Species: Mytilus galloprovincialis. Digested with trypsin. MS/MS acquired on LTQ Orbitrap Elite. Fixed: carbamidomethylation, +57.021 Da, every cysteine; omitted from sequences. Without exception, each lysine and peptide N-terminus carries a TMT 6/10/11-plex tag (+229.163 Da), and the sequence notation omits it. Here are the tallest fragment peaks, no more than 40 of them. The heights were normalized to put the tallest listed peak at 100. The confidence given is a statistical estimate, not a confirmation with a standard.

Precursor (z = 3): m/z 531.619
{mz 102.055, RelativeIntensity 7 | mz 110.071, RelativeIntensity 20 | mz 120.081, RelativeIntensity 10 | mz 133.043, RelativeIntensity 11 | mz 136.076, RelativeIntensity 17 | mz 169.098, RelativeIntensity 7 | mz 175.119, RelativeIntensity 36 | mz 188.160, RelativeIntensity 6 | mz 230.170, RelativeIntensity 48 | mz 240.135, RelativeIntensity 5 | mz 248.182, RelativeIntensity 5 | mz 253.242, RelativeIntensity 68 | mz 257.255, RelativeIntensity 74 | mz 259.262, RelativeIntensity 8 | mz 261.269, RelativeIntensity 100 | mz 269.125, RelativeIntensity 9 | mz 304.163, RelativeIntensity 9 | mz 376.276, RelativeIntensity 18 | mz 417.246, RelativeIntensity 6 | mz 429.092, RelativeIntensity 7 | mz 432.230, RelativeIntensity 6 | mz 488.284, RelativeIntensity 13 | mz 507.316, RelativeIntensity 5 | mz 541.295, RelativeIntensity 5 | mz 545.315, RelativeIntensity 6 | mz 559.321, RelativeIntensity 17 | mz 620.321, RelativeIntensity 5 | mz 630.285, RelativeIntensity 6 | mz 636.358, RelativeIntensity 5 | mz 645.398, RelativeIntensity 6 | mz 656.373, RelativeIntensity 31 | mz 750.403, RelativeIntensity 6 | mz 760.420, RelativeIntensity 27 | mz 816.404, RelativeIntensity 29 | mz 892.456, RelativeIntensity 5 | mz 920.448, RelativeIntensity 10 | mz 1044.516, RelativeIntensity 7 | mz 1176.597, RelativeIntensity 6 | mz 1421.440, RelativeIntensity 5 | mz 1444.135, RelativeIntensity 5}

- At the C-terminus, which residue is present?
  Residue: arginine (R).

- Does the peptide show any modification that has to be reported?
  Negative.

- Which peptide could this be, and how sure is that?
  YRLDCPAALER
Probability correct: 99%

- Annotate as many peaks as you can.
  230.170 = whole tag | 175.119 = y1 | 656.373 = y6 | 816.404 = y7 | 760.420 = b4-NH3 | 136.076 = imm(Y) | 559.321 = y5 | 488.284 = y4 | 133.043 = imm(C(cam)) | 920.448 = b5-NH3 | 304.163 = y2 | 102.055 = imm(E) | 1044.516 = y9 | 417.246 = y3 | 645.398 = b3-NH3 | 1176.597 = b8 | 240.135 = int PAA

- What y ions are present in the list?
  y1, y2, y3, y4, y5, y6, y7 and y9.

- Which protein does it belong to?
  Vacuolar protein sorting-associated protein 28 homolog (MGAL_10B022490, A0A8B6CDX0), residues 95 to 105 (not unique: other genes encoding it, 1).